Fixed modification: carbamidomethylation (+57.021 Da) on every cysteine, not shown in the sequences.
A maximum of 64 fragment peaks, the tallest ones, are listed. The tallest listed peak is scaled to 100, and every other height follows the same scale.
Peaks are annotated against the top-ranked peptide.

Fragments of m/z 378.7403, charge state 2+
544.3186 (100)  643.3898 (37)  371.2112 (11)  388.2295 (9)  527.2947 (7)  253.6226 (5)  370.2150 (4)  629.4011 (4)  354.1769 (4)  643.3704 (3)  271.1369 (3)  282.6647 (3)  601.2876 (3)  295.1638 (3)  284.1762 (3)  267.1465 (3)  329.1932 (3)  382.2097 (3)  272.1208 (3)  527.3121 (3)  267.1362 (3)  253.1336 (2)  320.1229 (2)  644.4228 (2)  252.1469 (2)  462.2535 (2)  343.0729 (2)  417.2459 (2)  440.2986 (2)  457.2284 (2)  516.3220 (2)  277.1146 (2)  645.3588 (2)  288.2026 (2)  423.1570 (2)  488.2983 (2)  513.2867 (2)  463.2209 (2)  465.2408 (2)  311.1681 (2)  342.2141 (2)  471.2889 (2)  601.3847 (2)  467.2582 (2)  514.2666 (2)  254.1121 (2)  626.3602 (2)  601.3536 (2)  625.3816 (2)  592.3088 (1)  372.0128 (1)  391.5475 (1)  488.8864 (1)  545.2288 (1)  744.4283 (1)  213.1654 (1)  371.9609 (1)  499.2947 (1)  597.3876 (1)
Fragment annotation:
y3 388.2295
y5-NH3 527.2947
y5 544.3186
y6-NH3 626.3602
y6 643.3898
Best hit: IVGVNVR
Estimated confidence: 0.90
Elemental formula: C33H61N11O9; Calculated mass: 755.4654 Da; Explained intensity: 55%; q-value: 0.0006; Protein: Oxidoreductase, short-chain dehydrogenase/reductase family (BruAb2_0953, Q576U9); Order not fixed by the main ion series: G3-V4, N5-R7

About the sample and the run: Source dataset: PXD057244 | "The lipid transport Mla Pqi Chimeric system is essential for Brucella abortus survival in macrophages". The specimen is from Brucella abortus. The sample: material: cell lysate; extract: Strep-tag affinity pull-down of MpcA (MagStrep XT beads). The peptides come from proteins digested with trypsin. Instrument of acquisition: timsTOF Pro.